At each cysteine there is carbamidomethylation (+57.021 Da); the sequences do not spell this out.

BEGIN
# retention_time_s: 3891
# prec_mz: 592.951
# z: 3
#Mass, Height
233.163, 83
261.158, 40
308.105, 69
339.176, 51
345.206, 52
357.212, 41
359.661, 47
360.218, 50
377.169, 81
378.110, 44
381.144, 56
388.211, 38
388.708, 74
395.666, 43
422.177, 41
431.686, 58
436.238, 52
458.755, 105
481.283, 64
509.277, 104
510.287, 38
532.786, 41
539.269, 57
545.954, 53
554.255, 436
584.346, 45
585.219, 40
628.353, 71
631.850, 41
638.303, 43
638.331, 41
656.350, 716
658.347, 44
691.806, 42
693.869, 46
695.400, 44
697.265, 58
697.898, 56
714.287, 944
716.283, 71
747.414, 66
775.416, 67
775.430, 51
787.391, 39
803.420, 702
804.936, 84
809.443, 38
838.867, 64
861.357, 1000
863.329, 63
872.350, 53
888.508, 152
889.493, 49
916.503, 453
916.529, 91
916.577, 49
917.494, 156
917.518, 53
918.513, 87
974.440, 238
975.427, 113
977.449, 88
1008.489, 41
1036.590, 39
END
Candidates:
1) RPPSAFFLFCSEYR (prob. 90%)
PTMs: only the fixed ones | Calculated mass: 1775.8454 Da | Matched intensity: 65% | From protein: High mobility group protein B1 (HMGB1, P09429) | Protein positions: 97-110 | Protein's organism: Homo sapiens | Measured neutral mass: 1775.831 Da | Residues whose order the peaks leave open: R1-A5, S11-R14
Fragment matches:
  554.255 y4
  714.287 y5
  861.357 y6
  974.440 y7
  509.277 b5
  656.350 b6
  803.420 b7
  916.503 b8
  458.755 b8++
  697.265 y5-NH3
  422.177 y6-H2O++
  628.353 a6
  888.508 a8
  233.163 int(FL-CO)
  261.158 int(FL)
  308.105 int(FC)

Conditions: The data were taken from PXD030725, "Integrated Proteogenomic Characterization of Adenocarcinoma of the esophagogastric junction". Taxon: Homo sapiens. Tissue ground under liquid nitrogen, lysed, TCA precipitated, trypsin digested; phosphopeptides enriched by IMAC; nanoElute reversed-phase gradient, timsTOF Pro in PASEF mode. The sample: material: esophagogastric junction tissue. The digestion used trypsin.